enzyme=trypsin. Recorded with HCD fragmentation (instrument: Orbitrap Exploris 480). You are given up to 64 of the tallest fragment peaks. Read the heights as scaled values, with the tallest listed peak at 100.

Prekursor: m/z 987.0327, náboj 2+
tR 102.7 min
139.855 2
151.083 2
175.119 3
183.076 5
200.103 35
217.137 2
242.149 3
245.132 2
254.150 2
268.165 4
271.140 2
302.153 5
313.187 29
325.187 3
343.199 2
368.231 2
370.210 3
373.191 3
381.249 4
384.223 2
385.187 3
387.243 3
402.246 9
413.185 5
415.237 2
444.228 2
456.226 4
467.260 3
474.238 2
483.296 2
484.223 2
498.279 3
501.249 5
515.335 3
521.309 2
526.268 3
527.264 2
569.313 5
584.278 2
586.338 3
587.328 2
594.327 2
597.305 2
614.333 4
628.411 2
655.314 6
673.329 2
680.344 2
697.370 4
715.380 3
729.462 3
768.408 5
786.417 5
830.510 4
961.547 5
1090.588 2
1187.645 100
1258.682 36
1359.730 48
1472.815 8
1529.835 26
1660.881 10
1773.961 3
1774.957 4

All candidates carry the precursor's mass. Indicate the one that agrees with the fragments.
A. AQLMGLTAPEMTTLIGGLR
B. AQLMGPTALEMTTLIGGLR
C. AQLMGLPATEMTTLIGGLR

Option A. The counts of b and y ions that match are 23 for A, 16 for B and 18 for C.

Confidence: 99%
Explained peaks: 175.119 is y1, 183.076 is b2-17, 200.103 is b2, 217.137 is internal LM-28, 242.149 is internal QL, 245.132 is internal LM, 302.153 is internal LMG, 313.187 is b3, 343.199 is internal GLTA, 373.191 is internal QLM, 402.246 is y4, 415.237 is internal LMGL, 444.228 is b4, 484.223 is b5-17, 501.249 is b5, 515.335 is y5, 586.338 is a6, 594.327 is y11^2+, 597.305 is b6-17, 614.333 is b6, 628.411 is y6, 697.370 is b7-18, 715.380 is b7, 729.462 is y7, 768.408 is b8-18, 786.417 is b8, 830.510 is y8, 961.547 is y9, 1090.588 is y10, 1187.645 is y11, 1258.682 is y12, 1359.730 is y13, 1472.815 is y14, 1529.835 is y15, 1660.881 is y16, 1773.961 is y17, 1774.957 is y17 isotope